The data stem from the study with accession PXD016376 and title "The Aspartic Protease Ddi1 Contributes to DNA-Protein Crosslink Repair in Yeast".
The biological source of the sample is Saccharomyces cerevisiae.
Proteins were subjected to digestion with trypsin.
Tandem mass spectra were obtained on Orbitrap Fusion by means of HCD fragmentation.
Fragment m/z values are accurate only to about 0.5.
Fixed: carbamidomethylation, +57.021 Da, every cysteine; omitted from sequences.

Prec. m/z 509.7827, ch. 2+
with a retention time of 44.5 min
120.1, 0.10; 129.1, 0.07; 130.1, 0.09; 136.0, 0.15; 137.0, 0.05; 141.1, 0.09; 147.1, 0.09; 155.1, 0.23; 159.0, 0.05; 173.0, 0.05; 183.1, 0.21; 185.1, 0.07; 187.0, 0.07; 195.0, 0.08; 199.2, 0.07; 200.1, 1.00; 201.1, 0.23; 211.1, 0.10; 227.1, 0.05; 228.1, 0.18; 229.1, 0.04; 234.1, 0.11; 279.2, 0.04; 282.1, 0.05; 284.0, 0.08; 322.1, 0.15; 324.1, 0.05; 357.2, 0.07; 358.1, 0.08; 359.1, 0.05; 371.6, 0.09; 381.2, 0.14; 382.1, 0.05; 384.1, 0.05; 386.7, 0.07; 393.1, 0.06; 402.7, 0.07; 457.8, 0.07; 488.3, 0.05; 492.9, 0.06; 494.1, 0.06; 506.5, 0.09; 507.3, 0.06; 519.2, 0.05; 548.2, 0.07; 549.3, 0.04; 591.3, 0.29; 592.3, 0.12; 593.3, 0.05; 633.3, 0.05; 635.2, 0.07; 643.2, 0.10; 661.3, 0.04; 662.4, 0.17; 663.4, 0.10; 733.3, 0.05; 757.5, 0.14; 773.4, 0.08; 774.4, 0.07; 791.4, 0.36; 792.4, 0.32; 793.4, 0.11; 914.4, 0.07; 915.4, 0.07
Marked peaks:
ion	m/z
a2	200.1
y7	791.4
y5	591.3
b2	228.1
y6	662.4
y3	381.2
y5 isotope	592.3
y2	234.1
b2-NH3	211.1
imm F	120.1
y1-NH3	130.1
y1	147.1
y7-H2O	773.4
b3	357.2
y1-H2O	129.1
y3 isotope	382.1
Likeliest peptide: NIEAPLFSK (near certain, 99%)
Mods: none
Elemental formula: C47H75N11O14
Error: +1.3 ppm
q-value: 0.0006
Order taken from the database: N1-I2, P5-L6